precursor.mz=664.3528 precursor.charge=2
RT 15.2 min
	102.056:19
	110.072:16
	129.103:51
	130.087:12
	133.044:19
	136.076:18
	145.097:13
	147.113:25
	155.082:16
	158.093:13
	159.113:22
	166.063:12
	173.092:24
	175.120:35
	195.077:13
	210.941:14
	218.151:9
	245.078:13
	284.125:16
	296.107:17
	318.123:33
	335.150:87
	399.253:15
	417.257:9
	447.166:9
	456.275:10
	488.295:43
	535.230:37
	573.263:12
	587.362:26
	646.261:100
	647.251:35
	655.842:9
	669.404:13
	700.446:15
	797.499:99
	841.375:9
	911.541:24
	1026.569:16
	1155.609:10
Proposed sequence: ATEDNPLVANRK [99%]
Mods: none
Chemical formula: C55H94N18O20
Precursor error: +1.4 ppm
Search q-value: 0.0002
Fragment annotation:
immonium E: 102.056
y1-H2O: 129.103
y1-NH3: 130.087
a2: 145.097
y1: 147.113
b2-H2O: 155.082
b2: 173.092
b3-H2O: 284.125
y7^2: 399.253
y3: 417.257
y8^2: 456.275
y4: 488.295
y5: 587.362
precursor-NH3^2: 655.842
y6: 700.446
y7: 797.499
y8: 911.541
y9: 1026.569
y10: 1155.609

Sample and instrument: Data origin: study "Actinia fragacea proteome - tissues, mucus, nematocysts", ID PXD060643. Sampled organism(s): Actinia fragacea. The protease here was trypsin. Acquisition details: instrument Q Exactive HF, fragmentation HCD.